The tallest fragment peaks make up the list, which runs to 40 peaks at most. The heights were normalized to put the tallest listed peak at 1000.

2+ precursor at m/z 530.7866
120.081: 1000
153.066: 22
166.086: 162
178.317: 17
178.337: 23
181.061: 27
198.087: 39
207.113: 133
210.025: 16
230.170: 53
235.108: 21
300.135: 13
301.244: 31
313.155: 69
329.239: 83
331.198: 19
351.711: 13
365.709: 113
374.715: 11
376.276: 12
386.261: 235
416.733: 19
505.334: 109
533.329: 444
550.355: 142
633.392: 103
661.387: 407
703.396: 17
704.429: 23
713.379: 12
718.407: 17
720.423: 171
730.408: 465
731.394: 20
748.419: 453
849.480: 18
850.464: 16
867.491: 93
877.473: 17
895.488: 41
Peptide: (tmt)-VGFQSFF (confidence 0.99)
Modified residues: a TMT 6/10/11-plex tag on the N-terminus | Matched intensity: 87% | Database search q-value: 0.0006 | Protein: Protein S100-A10 (S100A10, P60903) | Residues: 67-73 | Species: Homo sapiens | Precursor neutral mass: 1059.559 Da | Peptide ends: one end was not made by the enzyme | Stretches of unproven order: none
Fragment matches:
  166.086 y1
  313.155 y2
  329.239 b1
  386.261 b2
  533.329 b3
  661.387 b4
  748.419 b5
  895.488 b6
  730.408 b5-H2O
  731.394 b5-NH3
  877.473 b6-H2O
  301.244 a1
  505.334 a3
  633.392 a4
  720.423 a5
  867.491 a6
  207.113 SF-CO internal
  235.108 SF internal
  120.081 Imm-F
  230.170 tag ion

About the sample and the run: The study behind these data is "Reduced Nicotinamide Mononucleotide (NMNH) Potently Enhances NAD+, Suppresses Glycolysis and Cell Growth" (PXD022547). Biological source: Homo sapiens. Recorded for this sample: material: cultured cells. The digestion used trypsin. How were the spectra acquired? On Orbitrap Fusion Lumos, using HCD.